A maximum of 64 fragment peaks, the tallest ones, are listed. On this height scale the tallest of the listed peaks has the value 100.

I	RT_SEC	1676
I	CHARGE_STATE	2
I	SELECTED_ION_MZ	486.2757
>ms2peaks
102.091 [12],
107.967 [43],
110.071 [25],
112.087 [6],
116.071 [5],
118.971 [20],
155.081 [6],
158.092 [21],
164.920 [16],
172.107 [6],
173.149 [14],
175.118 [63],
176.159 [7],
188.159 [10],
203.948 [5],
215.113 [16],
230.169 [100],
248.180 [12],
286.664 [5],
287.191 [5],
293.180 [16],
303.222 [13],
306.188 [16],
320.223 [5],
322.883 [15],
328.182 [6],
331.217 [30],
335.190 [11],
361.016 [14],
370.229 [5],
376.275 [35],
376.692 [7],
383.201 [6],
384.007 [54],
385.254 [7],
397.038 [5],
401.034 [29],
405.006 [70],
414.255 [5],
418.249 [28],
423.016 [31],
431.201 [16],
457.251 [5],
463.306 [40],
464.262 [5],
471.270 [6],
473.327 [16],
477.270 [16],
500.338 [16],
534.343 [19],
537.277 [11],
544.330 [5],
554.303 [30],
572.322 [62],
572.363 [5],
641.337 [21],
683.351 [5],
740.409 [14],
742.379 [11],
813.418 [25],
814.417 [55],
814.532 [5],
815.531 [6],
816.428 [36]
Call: (tmt)-TSPGPAGR [99%]
Calculated mass: 970.5399 Da
Share of listed intensity explained: 36%
Bond coverage: 6 of 7
From protein: Nucleolar complex protein 2 homolog (Noc2l, Q9WV70)
Organism: Mus musculus
Precursor neutral mass: 970.537 Da
Marked peaks: R-NH3 immonium at 112.09, y1-NH3 at 158.09, y1 at 175.12, y2-NH3 at 215.11, intact tag at 230.17, a1 at 303.22, b1 at 331.22, y4-NH3 at 383.20, b2 at 418.25, y5 at 457.25, prec-H2O(2+) at 477.27, y6-NH3 at 537.28, a4 at 544.33, y6 at 554.30, b4 at 572.32, y7 at 641.34, b6 at 740.41

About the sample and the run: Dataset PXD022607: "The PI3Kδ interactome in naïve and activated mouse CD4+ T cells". This sample is of Mus musculus origin. The sample: material: CD4+ T cell blasts; extract: streptavidin affinity purification; mixed: p110δ-AviTag vs control pull-down, unstimulated vs TCR-stimulated. Enzymatic digestion was performed using trypsin. Fragmentation was carried out by HCD, with Q Exactive Plus as the instrument.